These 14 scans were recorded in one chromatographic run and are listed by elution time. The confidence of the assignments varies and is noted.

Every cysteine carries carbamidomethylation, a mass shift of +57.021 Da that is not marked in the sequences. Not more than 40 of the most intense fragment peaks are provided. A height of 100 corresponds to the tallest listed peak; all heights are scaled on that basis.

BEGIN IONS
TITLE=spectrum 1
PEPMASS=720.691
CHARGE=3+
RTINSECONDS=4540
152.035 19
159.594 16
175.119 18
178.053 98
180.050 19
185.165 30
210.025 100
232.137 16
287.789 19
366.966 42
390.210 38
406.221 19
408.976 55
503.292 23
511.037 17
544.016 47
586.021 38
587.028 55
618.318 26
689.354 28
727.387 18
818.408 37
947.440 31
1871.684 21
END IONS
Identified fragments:
175.12,y1 +R
390.21,y3 +QS
503.29,y4 +I
618.32,y5 +D
689.35,y6 +A
818.41,y7 +E
947.44,y8 +E
727.39,b6
185.17,a2
Top candidate: IVDQRN[Deamidated]SLASGAEEADIQSR (more likely than not, 70%) or IVDQ[Deamidated]RNSLASGAEEADIQSR (less likely, 15%)

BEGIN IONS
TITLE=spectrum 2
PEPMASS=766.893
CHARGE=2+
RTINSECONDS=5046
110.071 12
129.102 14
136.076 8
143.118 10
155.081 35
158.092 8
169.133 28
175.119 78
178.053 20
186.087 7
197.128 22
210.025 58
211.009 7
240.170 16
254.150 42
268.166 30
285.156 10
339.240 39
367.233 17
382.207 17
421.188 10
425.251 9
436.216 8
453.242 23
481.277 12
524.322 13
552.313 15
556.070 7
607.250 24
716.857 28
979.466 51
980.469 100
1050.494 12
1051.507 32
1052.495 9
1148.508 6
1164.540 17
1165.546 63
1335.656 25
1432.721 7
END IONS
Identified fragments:
175.12,y1 +R
421.19,y3 +MD
607.25,y5 +GE
979.47,y8 +PFK
1050.49,y9 +A
1164.54,y10 +N
197.13,b2 +VP
254.15,b3 +G
367.23,b4 +I
481.28,b5 +N
552.31,b6 +A
158.09,y1-NH3
169.13,a2
339.24,a4
524.32,a6
268.17,int PGI
285.16,int GIN
382.21,int PGIN
453.24,int PGINA
980.47,y8 M+1
1165.55,y10 M+1
Top candidate: VPGINAPFKGEMDR at M+2 (almost certain, 98%)

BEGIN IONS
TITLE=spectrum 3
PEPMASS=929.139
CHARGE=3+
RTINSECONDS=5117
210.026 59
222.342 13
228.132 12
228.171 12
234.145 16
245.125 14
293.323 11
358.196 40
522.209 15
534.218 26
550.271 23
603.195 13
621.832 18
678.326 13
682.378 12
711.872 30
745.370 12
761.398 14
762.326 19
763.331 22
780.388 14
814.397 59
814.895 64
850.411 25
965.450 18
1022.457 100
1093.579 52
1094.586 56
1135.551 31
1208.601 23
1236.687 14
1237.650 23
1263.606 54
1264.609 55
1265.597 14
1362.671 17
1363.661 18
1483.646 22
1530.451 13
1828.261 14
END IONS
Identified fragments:
234.15,y2 +SK
550.27,y5 +GCV
678.33,y6 +Q
850.41,y8 +AT
965.45,y9 +D
1022.46,y10 +G
1135.55,y11 +L
1263.61,y13 +GA
1362.67,y14 +V
228.17,b2 +VK
711.87,b14++
761.40,b15++ +V
1264.61,y13 M+1
Top candidate: VKLAAEHTAESVGQ[Deamidated]VGALGDATQGCVSK at M+1 (about even, 50%) or VKLAAEHTAESVGQVGALGDATQGCVSK at M+2 (about even, 40%)
Deamidation and a 13C precursor both add about 1 Da.

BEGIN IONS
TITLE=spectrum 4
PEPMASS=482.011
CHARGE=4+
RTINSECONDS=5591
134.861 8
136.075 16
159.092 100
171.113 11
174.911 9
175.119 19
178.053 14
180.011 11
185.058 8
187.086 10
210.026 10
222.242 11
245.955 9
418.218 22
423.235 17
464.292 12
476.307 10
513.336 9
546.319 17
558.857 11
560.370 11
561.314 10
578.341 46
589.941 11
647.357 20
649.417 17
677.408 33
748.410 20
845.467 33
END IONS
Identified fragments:
175.12,y1 +R
418.22,y3 +GW
546.32,y4 +K
647.36,y5 +T
748.41,y6 +T
845.47,y7 +P
423.24,y7++
578.34,b5
677.41,b6 +V
561.31,b5-NH3
649.42,a6
159.09,immonium W
Top candidate: NPRPLVWTDPTTKGWR at M+1 (almost certain, 99%)

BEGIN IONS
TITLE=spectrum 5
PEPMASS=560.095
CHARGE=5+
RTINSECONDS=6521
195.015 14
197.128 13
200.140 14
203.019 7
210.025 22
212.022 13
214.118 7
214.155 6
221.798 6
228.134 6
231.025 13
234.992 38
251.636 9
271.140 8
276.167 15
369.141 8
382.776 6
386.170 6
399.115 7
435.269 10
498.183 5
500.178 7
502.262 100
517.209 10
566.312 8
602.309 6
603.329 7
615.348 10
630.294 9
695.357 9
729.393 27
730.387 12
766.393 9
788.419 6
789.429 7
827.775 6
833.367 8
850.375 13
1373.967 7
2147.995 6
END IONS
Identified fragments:
435.27,y3 +LFR
566.31,y4 +M
695.36,y5 +E
766.39,y6 +A
214.16,a2
Top candidate: QLALKYHPDVAEEAQKAHAEMLFR at M+1 (about even, 60%)

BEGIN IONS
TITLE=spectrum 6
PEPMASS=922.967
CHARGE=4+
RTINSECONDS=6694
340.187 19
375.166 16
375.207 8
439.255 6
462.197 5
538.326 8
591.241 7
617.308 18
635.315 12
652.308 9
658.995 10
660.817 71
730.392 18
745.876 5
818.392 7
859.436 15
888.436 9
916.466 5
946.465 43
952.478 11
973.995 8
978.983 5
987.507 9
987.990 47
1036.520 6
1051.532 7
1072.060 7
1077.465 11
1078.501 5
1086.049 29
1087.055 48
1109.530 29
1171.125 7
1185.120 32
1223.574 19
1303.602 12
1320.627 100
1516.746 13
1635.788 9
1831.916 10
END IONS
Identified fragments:
375.21,y3 +MPK
617.31,y5 +NQ
730.39,y6 +I
859.44,y7 +E
946.47,y8 +S
1109.53,y9 +Y
1223.57,y10 +N
1320.63,y11 +P
660.82,y11++
1516.75,y13 +PV
538.33,b5
987.51,b17++
1051.53,b18++ +Q
1087.06,b19++ +A
1185.12,b21++ +PV
1303.60,y11-NH3
652.31,y11-NH3++
340.19,int PEL
375.17,int PNY
439.26,int VPEL
462.20,int PNYS
591.24,int PNYSE
Top candidate: VVPELPEKYRPHQN[Deamidated]GIDQAPVPNYSEINQMPK (more likely than not, 75%)

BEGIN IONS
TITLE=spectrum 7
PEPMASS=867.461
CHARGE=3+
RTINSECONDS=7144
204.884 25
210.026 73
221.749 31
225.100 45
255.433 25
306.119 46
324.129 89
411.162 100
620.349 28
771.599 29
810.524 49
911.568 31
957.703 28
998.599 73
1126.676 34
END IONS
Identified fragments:
810.52,y7
911.57,y8 +T
998.60,y9 +S
324.13,b3 +GEH
411.16,b4 +S
306.12,b3-H2O
225.10,int HS
Top candidate: GEHSPLTSTGDLYNKSTPLLQALR at M+2 (highly likely, 90%)

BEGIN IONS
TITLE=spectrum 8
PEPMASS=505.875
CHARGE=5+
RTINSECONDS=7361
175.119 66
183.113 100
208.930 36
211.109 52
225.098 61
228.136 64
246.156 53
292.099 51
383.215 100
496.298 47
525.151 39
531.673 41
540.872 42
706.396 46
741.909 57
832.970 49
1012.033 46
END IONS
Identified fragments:
175.12,y1 +R
246.16,y2 +A
383.22,y3 +H
496.30,y4 +L
706.40,y12++
741.91,y13++ +A
228.14,b2 +LN
211.11,b2-NH3
225.10,int SH
Top candidate: LNTSHVFDKAVFERELAALHAR at M+1 (highly likely, 90%)

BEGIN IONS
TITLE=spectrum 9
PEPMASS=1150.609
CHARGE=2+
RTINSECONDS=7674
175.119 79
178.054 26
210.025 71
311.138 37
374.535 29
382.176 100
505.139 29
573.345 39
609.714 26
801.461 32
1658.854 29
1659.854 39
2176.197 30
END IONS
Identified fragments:
175.12,y1 +R
573.35,y4 +RLE
801.46,y6 +LD
311.14,b2 +FY
382.18,b3 +A
1658.85,y15-H2O
1659.85,y15-H2O M+1
Top candidate: FYAIKPASTIFGSDLDRLER at M+1 (highly likely, 90%)

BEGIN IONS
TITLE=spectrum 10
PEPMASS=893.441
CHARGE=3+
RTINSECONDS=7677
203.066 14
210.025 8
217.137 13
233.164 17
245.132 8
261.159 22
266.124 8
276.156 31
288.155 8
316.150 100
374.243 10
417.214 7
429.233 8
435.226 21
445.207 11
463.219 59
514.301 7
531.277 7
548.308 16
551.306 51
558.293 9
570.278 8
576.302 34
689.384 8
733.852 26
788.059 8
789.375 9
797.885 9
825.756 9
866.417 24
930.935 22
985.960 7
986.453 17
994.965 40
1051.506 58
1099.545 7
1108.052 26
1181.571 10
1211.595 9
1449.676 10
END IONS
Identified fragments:
551.31,y4
276.16,y4++
570.28,y9++
733.85,y12++ +PTE
797.89,y13++ +Q
866.42,y14++ +H
930.94,y15++ +E
994.97,y16++ +Q
1051.51,y17++ +L
1108.05,y18++ +L
1181.57,y19++ +F
788.06,y19+++
825.76,y20+++ +L
203.07,b2 +SD
316.15,b3 +L
463.22,b4 +F
576.30,b5 +L
689.38,b6 +L
1211.60,b10
1449.68,y12-NH3
789.38,y13-NH3++
985.96,y16-H2O++
986.45,y16-NH3++
1099.55,y18-NH3++
445.21,b4-H2O
558.29,b5-H2O
288.16,a3
435.23,a4
548.31,a5
233.16,int LF-CO
261.16,int LF
266.12,int HQ
374.24,int LFL
Top candidate: SDLFLLQEHQPTESWSLDYGRR at M+1 (almost certain, 99%)

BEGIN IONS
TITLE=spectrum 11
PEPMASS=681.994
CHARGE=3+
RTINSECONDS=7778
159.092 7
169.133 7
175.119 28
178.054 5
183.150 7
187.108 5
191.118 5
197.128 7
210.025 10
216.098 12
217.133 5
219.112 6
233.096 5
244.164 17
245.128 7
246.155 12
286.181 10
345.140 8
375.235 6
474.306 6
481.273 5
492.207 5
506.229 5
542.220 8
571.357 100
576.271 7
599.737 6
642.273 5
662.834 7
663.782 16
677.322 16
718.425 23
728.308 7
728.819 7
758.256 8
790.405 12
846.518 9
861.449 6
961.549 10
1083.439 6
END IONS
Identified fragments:
175.12,y1 +R
375.24,y3 +SI
474.31,y4 +V
571.36,y5 +P
286.18,y5++
718.43,y6 +F
846.52,y7 +K
961.55,y8 +D
481.27,y8++
662.83,y11++ +PID[Cation:Ca]
216.10,b2 +TN
345.14,b3 +E
492.21,b4 +F
1083.44,b9
663.78,b11++ +DK
728.31,b12-H2O++
169.13,int PV-CO
187.11,int VS
197.13,int PV
217.13,int FP-CO
245.13,int FP
Top candidate: TNEFIDPIDDKFPVSIR plus a calcium ion in place of two protons (+37.947 Da), site not determined (highly likely, 90%)

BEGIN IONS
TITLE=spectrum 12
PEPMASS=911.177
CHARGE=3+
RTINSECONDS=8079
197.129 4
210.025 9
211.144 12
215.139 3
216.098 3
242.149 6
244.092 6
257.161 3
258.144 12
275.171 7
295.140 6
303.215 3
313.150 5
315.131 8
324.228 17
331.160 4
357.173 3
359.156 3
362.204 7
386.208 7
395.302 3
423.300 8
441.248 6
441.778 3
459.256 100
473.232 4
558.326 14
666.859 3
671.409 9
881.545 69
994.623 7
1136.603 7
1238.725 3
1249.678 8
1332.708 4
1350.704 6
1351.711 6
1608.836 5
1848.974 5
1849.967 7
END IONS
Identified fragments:
275.17,y2 +QK
362.20,y3 +S
459.26,y4 +P
558.33,y5 +V
671.41,y6 +L
881.55,y8 +PL
994.62,y9 +L
258.14,b3 +SGL
386.21,b4 +Q
473.23,b5 +S
1136.60,b11
1249.68,b12 +L
1848.97,b18
257.16,y2-H2O
441.25,y4-H2O
1332.71,b13-H2O
666.86,b13-H2O++
197.13,int VP
211.14,int LP
215.14,int LT
216.10,int QS
242.15,int LQ
244.09,int DQ
295.14,int PSQ-H2O
313.15,int PSQ
315.13,int ADQ
324.23,int LPL
359.16,int TAAD
423.30,int PLLV
1849.97,b18 M+1
Top candidate: SGLQSTTYKGLLTAADQLPLLVPSQK at M+2 (almost certain, 99%)

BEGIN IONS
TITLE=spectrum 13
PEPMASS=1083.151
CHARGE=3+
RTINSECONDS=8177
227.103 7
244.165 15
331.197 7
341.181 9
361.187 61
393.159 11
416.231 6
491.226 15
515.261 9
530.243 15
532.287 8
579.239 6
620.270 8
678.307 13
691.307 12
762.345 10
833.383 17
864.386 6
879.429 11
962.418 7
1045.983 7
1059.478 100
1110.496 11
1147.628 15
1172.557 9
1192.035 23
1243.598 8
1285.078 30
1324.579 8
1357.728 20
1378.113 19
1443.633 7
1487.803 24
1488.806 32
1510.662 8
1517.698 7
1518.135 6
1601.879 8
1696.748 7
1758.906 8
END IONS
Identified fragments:
244.17,y2 +PK
331.20,y3 +S
491.23,y4 +C
620.27,y5 +E
691.31,y6 +A
762.35,y7 +A
833.38,y8 +A
962.42,y9 +E
1059.48,y10 +P
530.24,y10++
1172.56,y11 +L
1243.60,y12 +A
879.43,y17++
1045.98,y20++ +MSD
1110.50,y21++ +E
1192.04,y22++ +Y
1285.08,y23++ +W
1378.11,y24++ +W
1443.63,y25++ +M
361.19,b3 +VNF
678.31,b5 +MW
864.39,b6 +W
227.10,int PE
393.16,int NFM
579.24,int NFMW
Top candidate: VNFMWWYEMSDARDATALPEAAAECSPK at M+1 (almost certain, 99%)

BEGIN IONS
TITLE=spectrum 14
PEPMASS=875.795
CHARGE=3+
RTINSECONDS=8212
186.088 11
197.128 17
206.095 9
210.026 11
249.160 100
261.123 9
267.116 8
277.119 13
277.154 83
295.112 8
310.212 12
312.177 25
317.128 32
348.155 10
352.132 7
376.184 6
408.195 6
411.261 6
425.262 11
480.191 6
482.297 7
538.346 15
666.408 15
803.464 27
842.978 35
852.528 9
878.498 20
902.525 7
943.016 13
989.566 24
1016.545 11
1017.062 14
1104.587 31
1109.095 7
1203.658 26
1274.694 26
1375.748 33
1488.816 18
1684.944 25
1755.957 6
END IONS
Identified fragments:
312.18,y2 +HR
425.26,y3 +I
538.35,y4 +L
666.41,y5 +Q
803.46,y6 +H
902.53,y7 +V
989.57,y8 +S
1104.59,y9 +D
1203.66,y10 +V
1274.69,y11 +A
1375.75,y12 +T
1488.82,y13 +L
1684.94,y15 +PV
842.98,y15++
878.50,y16++ +A
943.02,y17++ +E
1016.55,y18++ +F
1109.10,y20++ +GQ
277.15,b2 +LY
408.20,b3 +M
249.16,a2
186.09,int GQ
197.13,int PV
267.12,int YM-CO
277.12,int FE
295.11,int YM
310.21,int PVL
317.13,int MGQ
348.16,int FEA
352.13,int YMG
411.26,int PVLT
480.19,int YMGQ
482.30,int PVLTA
Top candidate: LYMGQFEAPVLTAVDSVHQLIHR at M+1 (almost certain, 99%)

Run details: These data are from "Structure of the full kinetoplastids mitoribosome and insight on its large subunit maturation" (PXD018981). Species listed for the study: Leishmania tarentolae and Trypanosoma cruzi cruzi. Protein cleavage by trypsin. Acquired on Q Exactive with HCD.